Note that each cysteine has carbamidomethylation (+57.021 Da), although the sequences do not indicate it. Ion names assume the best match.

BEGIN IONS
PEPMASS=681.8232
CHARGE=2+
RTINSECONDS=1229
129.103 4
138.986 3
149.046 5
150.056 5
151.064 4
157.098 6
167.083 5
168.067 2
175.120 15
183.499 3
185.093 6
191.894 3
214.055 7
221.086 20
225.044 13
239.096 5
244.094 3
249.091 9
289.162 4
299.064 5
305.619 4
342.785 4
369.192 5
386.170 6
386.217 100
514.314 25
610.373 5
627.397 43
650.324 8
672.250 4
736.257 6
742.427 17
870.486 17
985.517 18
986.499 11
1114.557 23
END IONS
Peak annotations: 175.120 y(1); 185.093 b(2)-CH4SO; 244.094 internal DQ; 249.091 b(2); 289.162 y(2); 369.192 y(3)-NH3; 386.217 y(3); 514.314 y(4); 610.373 y(5)-NH3; 627.397 y(5); 672.250 b(6)-CH4SO; 736.257 b(6); 742.427 y(6); 870.486 y(7); 985.517 y(8); 1114.557 y(9)
First choice: TM[Oxidation]EDQDLKPNR (prob. 99%)
Modified residues: oxidation on M2 | Molecular formula: C54H91N17O22S | Bond coverage: 9 of 10 | Neutral mass: 1361.632 Da | Order not fixed by the main ion series: T1-M2

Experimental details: The sample analysed here came from Homo sapiens. The digestion used trypsin. Ion dissociation was performed by HCD.